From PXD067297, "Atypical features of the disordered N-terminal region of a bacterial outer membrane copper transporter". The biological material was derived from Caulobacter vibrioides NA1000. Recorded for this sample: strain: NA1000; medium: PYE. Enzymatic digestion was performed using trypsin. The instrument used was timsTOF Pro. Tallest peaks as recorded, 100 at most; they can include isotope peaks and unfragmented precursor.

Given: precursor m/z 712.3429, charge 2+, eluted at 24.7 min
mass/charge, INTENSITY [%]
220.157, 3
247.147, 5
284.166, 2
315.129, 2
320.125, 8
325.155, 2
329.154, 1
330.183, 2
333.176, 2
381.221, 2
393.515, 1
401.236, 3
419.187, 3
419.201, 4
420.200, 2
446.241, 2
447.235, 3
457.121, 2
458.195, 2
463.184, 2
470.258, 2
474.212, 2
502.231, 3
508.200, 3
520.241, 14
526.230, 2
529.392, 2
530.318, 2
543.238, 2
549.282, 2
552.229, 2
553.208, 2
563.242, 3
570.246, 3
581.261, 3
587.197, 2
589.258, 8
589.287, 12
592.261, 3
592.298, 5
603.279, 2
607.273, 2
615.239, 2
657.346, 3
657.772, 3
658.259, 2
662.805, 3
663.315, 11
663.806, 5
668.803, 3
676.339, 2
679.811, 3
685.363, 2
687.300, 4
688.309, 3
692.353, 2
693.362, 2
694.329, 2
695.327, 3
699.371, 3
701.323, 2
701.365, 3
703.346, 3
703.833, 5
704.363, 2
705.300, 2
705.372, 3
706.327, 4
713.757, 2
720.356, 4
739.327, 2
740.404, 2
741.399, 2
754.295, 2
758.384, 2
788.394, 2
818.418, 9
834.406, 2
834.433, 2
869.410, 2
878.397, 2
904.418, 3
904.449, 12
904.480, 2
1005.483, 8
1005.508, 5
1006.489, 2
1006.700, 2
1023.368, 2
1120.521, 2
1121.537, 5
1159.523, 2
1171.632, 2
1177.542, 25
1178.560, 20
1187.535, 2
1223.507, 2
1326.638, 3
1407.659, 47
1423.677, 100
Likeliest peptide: VFGDTSLNSGGVDR [near certain]
Molecular formula: C59H94N18O23
Error: -1.9 ppm
Explained intensity: 46%
Backbone bonds with an ion: 9 of 13
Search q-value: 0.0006
Measured neutral mass: 1422.671 Da
Residues whose order the peaks leave open: S9-G10, G11-R14
Explained peaks: 446.241 (y4+) | 904.449 (y9+) | 1005.508 (y10+) | 1120.521 (y11+) | 1177.542 (y12+) | 589.287 (y12++) | 662.805 (y13++) | 247.147 (b2+) | 419.187 (b4+) | 520.241 (b5+) | 607.273 (b6+) | 720.356 (b7+) | 834.406 (b8+) | 687.300 (y7-NH3+) | 1159.523 (y12-H2O+) | 502.231 (b5-H2O+) | 589.258 (b6-H2O+) | 904.418 (b9-NH3+) | 703.346 (precursor-H2O++) | 703.833 (precursor-NH3++) | 1423.677 (precursor+) | 320.125 (internal-FGD) | 688.309 (y7-NH3+ isotope)